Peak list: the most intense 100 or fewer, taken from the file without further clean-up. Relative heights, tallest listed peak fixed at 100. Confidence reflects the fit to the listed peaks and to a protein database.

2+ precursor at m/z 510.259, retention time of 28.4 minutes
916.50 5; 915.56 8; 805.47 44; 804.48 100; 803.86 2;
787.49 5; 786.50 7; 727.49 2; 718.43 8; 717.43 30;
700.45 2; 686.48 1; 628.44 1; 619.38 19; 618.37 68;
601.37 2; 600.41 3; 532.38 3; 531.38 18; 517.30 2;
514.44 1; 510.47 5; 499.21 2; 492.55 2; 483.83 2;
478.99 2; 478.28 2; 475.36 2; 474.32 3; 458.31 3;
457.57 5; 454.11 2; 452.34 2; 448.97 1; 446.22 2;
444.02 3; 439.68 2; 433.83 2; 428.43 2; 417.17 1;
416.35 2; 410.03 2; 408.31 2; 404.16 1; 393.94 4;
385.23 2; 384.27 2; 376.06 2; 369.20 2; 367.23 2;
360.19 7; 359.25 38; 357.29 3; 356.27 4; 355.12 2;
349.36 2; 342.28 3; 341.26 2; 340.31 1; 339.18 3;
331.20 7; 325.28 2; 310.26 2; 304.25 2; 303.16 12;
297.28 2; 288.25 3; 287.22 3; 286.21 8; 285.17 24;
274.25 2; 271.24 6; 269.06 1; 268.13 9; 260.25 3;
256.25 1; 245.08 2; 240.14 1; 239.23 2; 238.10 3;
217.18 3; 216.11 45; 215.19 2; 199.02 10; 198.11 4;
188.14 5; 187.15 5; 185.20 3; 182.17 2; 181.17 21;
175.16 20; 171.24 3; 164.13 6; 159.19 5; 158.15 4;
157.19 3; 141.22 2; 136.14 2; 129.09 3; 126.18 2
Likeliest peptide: SQSVSGDAIR, very strong, 99%
PTMs: none
Matched intensity: 71%
Cleavages seen: 8 of 9
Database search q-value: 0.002
Stretches of unproven order: S1-Q2
Assignments: 157.19 = y1-H2O | 158.15 = y1-NH3 | 175.16 = y1 | 198.11 = b2-H2O | 199.02 = b2-NH3 | 216.11 = b2 | 271.24 = y2-NH3 | 285.17 = b3-H2O | 288.25 = y2 | 303.16 = b3 | 341.26 = y3-H2O | 342.28 = y3-NH3 | 359.25 = y3 | 360.19 = y3 M+1 | 474.32 = y4 | 531.38 = y5 | 532.38 = y5 M+1 | 600.41 = y6-H2O | 618.37 = y6 | 619.38 = y6 M+1 | 700.45 = y7-NH3 | 717.43 = y7 | 718.43 = y7 M+1 | 786.50 = y8-H2O | 804.48 = y8 | 805.47 = y8 M+1 | 915.56 = y9-NH3 | 916.50 = y9-NH3 M+1

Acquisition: This sample is of Synechococcus sp. origin. Experimental condition: strain: WH7803; genotype: wild type; medium: ASW medium. Protein cleavage by trypsin. These are HCD spectra acquired on Orbitrap Fusion. MS2 resolution: low (0.5 m/z tolerance).